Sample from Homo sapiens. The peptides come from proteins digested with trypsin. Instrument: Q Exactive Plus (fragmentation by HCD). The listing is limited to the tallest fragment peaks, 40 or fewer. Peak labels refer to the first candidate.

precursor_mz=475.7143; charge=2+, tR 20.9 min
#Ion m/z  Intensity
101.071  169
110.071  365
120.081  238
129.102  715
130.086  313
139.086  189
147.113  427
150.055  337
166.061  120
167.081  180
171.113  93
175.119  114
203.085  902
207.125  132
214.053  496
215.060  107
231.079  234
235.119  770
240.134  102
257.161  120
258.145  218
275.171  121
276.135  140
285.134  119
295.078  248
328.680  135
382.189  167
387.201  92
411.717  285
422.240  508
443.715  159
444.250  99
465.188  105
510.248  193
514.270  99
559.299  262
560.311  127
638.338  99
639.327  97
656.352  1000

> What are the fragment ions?
656.352 y5; 129.102 y1-H2O; 422.240 y3; 147.113 y1; 110.071 H immonium; 130.086 y1-NH3; 559.299 y4; 295.078 b2; 120.081 F immonium; 231.079 b2-CH4SO; 258.145 y2-NH3; 510.248 internal PHFQ; 101.071 Q immonium; 382.189 internal PHF; 443.715 prec-CH4SO^2; 328.680 y5^2; 275.171 y2; 257.161 y2-H2O; 465.188 b4-CH4SO; 639.327 y5-NH3

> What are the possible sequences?
- M[Oxidation]M[Oxidation]PHFQK [confident, 99%]

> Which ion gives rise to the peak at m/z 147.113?
The peak at m/z 147.113 is assigned to y1, which represents the last residue (K), charge 1+.

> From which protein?
Protein disulfide-isomerase A5 (PDIA5, Q14554), residues 188 to 194.

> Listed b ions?
b2.

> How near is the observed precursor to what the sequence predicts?
Expected m/z 475.7148; deviation -1.0 ppm.